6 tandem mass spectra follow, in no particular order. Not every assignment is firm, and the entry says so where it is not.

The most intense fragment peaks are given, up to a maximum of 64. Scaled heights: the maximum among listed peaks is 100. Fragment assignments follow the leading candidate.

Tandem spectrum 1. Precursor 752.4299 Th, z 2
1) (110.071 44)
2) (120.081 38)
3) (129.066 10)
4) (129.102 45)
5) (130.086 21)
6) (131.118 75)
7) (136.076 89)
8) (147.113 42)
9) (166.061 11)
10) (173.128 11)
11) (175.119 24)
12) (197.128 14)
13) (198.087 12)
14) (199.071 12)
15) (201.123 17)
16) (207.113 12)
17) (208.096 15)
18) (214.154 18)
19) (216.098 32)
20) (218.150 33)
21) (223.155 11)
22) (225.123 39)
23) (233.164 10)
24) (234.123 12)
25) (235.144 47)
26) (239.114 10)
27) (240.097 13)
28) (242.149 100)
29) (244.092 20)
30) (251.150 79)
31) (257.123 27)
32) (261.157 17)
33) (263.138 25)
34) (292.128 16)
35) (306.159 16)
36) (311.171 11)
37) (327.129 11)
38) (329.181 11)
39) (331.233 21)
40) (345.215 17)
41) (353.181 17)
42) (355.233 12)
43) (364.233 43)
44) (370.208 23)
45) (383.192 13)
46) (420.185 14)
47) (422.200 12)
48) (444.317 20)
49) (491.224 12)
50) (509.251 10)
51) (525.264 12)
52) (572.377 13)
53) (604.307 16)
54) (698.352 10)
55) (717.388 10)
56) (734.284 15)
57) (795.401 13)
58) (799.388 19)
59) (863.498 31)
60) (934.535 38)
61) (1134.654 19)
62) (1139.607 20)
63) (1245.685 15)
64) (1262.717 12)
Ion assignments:
147.113 → y1 +K
218.150 → y2 +A
331.233 → y3 +L
444.317 → y4 +L
572.377 → y5 +Q
863.498 → y7 +YQ
934.535 → y8 +A
1134.654 → y10 +SL
1262.717 → y11 +Q
242.149 → b2 +LQ
370.208 → b3 +Q
129.102 → y1-H2O
130.086 → y1-NH3
201.123 → y2-NH3
1245.685 → y11-NH3
225.123 → b2-NH3
353.181 → b3-NH3
214.154 → a2
311.171 → internal QSL-H2O
329.181 → internal QSL
355.233 → internal QLL
420.185 → internal YQQ
491.224 → internal AYQQ
136.076 → imm Y
Likeliest peptide: LQQSLAYQQLLAK, 75%; else anything else, 25%

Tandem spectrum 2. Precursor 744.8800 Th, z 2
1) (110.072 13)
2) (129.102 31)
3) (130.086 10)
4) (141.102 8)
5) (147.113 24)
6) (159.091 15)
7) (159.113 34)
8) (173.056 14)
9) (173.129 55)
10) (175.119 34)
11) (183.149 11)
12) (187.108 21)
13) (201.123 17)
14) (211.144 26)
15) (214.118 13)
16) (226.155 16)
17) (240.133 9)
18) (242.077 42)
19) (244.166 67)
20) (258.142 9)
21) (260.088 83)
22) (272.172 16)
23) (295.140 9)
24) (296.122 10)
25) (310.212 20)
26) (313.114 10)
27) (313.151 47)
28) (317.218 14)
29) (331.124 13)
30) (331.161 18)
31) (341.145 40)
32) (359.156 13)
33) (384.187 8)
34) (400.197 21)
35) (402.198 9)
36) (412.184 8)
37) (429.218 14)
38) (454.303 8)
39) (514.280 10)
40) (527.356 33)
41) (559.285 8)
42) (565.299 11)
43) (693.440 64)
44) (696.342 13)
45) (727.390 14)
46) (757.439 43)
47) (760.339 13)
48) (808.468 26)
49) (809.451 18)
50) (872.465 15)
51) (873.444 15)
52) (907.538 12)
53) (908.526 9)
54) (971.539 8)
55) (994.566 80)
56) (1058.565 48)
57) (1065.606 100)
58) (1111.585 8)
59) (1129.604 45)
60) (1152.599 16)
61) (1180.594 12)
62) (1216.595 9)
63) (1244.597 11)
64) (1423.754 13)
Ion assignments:
147.113 → y1 +K
244.166 → y2 +P
454.303 → y4 +PL
757.439 → y6 +M[+15.9949]R
872.465 → y7 +D
971.539 → y8 +V
1058.565 → y9 +S
1129.604 → y10 +A
173.056 → b2 +GD
260.088 → b3 +S
359.156 → b4 +V
1244.597 → b12
129.102 → y1-H2O
130.086 → y1-NH3
226.155 → y2-H2O
693.440 → y6-CH4SO
808.468 → y7-CH4SO
907.538 → y8-CH4SO
994.566 → y9-CH4SO
1065.606 → y10-CH4SO
1111.585 → y10-H2O
242.077 → b3-H2O
341.145 → b4-H2O
412.184 → b5-H2O
1180.594 → b12-CH4SO
331.161 → a4
1216.595 → a12
514.280 → internal M[+15.9949]RPL
Likeliest peptide: GDSVASVDM[+15.9949]RPLPK isolated at M+1, 99%

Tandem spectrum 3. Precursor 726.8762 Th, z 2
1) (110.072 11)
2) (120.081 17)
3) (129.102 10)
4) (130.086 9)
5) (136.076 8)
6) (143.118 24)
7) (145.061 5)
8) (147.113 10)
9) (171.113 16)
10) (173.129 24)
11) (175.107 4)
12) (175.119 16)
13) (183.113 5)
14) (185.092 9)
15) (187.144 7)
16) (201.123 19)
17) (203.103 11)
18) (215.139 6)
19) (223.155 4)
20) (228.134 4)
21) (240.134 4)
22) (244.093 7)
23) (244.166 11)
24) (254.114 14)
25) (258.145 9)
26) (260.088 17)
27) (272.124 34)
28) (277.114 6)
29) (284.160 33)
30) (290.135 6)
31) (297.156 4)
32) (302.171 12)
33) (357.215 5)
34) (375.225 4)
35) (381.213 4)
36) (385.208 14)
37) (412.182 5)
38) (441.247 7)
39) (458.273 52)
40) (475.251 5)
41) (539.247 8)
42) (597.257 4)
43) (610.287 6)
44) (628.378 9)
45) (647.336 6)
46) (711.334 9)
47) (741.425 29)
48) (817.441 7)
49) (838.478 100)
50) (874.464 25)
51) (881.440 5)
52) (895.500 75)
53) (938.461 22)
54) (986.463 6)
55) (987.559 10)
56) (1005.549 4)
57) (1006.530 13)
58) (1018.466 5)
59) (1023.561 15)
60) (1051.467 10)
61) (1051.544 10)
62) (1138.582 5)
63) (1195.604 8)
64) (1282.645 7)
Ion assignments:
175.119 → y1 +R
458.273 → y4 +P[+15.9949]GI
628.378 → y6 +GL
741.425 → y7 +P[+15.9949]
838.478 → y8 +P
895.500 → y9 +G
1023.561 → y10 +Q
1138.582 → y11 +D
1195.604 → y12 +G
1282.645 → y13 +S
171.113 → b2 +GL
258.145 → b3 +S
441.247 → y4-NH3
1006.530 → y10-NH3
240.134 → b3-H2O
297.156 → b4-H2O
412.182 → b5-H2O
597.257 → b7-H2O
143.118 → a2
145.061 → internal SG
173.129 → internal LS-CO
183.113 → internal LS-H2O
201.123 → internal LS
244.093 → internal DQ
260.088 → internal SGD
284.160 → internal P[+15.9949]GL
381.213 → internal PP[+15.9949]GL
Likeliest peptide: GLSGDQGPP[+15.9949]GLP[+15.9949]GIR, 75%; else anything else, 25%

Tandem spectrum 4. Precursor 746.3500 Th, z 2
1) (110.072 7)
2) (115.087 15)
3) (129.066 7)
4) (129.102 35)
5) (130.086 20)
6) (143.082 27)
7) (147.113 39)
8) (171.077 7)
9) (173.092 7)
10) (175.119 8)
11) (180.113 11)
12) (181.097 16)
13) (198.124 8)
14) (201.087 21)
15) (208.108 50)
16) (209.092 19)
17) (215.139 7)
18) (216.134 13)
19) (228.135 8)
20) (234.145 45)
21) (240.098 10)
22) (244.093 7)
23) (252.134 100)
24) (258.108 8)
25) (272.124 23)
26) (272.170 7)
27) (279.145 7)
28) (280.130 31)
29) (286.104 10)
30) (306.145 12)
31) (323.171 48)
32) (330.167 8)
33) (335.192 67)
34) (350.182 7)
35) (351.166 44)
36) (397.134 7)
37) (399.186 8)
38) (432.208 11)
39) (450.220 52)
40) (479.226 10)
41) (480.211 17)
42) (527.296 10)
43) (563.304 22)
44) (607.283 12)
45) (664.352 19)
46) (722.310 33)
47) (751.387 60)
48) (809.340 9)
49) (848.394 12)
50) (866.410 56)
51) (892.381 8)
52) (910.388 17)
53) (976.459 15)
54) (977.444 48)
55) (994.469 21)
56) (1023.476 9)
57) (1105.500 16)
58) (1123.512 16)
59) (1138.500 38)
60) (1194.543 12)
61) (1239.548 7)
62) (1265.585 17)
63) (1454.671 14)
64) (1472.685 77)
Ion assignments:
147.113 → y1 +K
234.145 → y2 +S
335.192 → y3 +T
450.220 → y4 +D
563.304 → y5 +L
664.352 → y6 +T
751.387 → y7 +S
866.410 → y8 +D
994.469 → y9 +Q
1123.512 → y10 +E
1194.543 → y11 +A
1265.585 → y12 +A
129.102 → y1-H2O
130.086 → y1-NH3
216.134 → y2-H2O
432.208 → y4-H2O
848.394 → y8-H2O
976.459 → y9-H2O
977.444 → y9-NH3
1105.500 → y10-H2O
208.108 → b2-H2O
209.092 → b2-NH3
279.145 → b3-H2O
280.130 → b3-NH3
350.182 → b4-H2O
351.166 → b4-NH3
479.226 → b5-H2O
480.211 → b5-NH3
607.283 → b6-H2O
722.310 → b7-H2O
809.340 → b8-H2O
910.388 → b9-H2O
1023.476 → b10-H2O
1138.500 → b11-H2O
1239.548 → b12-H2O
198.124 → a2
115.087 → internal AA-CO
143.082 → internal AA
173.092 → internal AE-CO
201.087 → internal AE
215.139 → internal TL
240.098 → internal EQ-H2O
244.093 → internal QD
258.108 → internal EQ
272.124 → internal AAE
330.167 → internal TLD
Likeliest peptide: QPAAEQDSTLDTSK isolated at M+1, 99%

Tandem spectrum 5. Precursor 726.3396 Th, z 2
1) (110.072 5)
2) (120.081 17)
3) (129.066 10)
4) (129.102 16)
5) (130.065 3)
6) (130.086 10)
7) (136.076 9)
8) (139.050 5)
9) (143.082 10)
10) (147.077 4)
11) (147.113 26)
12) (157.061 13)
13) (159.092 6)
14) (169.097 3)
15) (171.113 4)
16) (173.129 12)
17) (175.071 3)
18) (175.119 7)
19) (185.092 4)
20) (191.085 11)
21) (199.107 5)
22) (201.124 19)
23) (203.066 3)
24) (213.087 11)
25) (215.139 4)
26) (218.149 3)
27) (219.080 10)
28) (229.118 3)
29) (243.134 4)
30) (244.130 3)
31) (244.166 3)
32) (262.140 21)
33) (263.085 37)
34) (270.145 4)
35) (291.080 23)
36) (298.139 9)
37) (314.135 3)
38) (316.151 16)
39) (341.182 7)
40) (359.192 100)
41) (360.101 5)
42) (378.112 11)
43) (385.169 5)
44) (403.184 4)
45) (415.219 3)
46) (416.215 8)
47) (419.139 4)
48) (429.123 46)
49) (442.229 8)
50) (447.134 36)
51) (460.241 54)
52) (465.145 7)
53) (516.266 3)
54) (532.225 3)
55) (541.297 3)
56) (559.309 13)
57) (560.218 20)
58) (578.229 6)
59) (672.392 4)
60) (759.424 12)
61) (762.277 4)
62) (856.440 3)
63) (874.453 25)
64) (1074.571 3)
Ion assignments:
147.113 → y1 +K
262.140 → y2 +D
359.192 → y3 +P
460.241 → y4 +T
559.309 → y5 +V
672.392 → y6 +I
759.424 → y7 +S
874.453 → y8 +D
1074.571 → y10 +SL
291.080 → b2 +C[+39.9949]F
378.112 → b3 +S
465.145 → b4 +S
578.229 → b5 +L
129.102 → y1-H2O
130.086 → y1-NH3
244.130 → y2-H2O
341.182 → y3-H2O
442.229 → y4-H2O
541.297 → y5-H2O
856.440 → y8-H2O
360.101 → b3-H2O
447.134 → b4-H2O
560.218 → b5-H2O
762.277 → b7-H2O
263.085 → a2
147.077 → internal SS-CO
157.061 → internal SS-H2O
171.113 → internal TP-CO
173.129 → internal SL-CO
175.071 → internal SS
185.092 → internal PD-CO
199.107 → internal TP
201.124 → internal SL
203.066 → internal DS
213.087 → internal PD
229.118 → internal LD
298.139 → internal SLD-H2O
314.135 → internal TPD
316.151 → internal SLD
403.184 → internal SSLD
415.219 → internal DSIV
120.081 → imm F
Likeliest peptide: C[+39.9949]FSSLDSIVTPDK, 75%; else anything else, 25%

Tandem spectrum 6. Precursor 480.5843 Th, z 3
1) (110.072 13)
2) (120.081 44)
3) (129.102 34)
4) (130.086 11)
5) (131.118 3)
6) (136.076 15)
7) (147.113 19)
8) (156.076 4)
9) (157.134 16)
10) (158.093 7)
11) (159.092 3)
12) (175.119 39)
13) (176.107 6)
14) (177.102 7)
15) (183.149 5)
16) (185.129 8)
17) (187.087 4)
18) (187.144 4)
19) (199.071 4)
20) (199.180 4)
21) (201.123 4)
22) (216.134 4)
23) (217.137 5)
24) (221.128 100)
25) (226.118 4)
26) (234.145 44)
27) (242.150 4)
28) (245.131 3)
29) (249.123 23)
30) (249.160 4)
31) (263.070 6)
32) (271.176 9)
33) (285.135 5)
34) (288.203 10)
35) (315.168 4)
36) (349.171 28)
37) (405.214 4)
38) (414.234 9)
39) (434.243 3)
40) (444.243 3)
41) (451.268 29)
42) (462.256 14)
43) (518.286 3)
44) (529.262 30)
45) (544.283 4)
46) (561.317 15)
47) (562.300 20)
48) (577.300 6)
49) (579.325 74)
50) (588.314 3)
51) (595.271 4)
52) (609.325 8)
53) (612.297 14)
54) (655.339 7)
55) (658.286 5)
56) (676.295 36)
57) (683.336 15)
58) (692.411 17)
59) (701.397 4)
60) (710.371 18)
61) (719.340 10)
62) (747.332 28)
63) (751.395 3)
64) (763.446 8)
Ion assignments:
175.119 → y1 +R
288.203 → y2 +L
451.268 → y3 +Y
579.325 → y4 +Q
692.411 → y5 +L
763.446 → y6 +A
315.168 → b3 +KGE
414.234 → b4 +V
529.262 → b5 +D
676.295 → b6 +M[+15.9949]
747.332 → b7 +A
158.093 → y1-NH3
271.176 → y2-NH3
434.243 → y3-NH3
561.317 → y4-H2O
562.300 → y4-NH3
612.297 → b6-CH4SO
658.286 → b6-H2O
683.336 → b7-CH4SO
719.340 → a7
405.214 → internal LQY
136.076 → imm Y
Likeliest peptide: KGEVDM[+15.9949]ALQYLR isolated at M+1, 99%

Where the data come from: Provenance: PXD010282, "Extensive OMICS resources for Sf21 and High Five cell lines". Species in the dataset: Spodoptera frugiperda and Trichoplusia ni. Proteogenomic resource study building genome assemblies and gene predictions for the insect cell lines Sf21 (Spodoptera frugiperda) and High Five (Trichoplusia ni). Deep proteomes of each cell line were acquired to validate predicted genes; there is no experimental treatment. Protein digestion was performed with trypsin. Processing: isotope clusters collapsed and converted to charge 1; other peaks left as measured.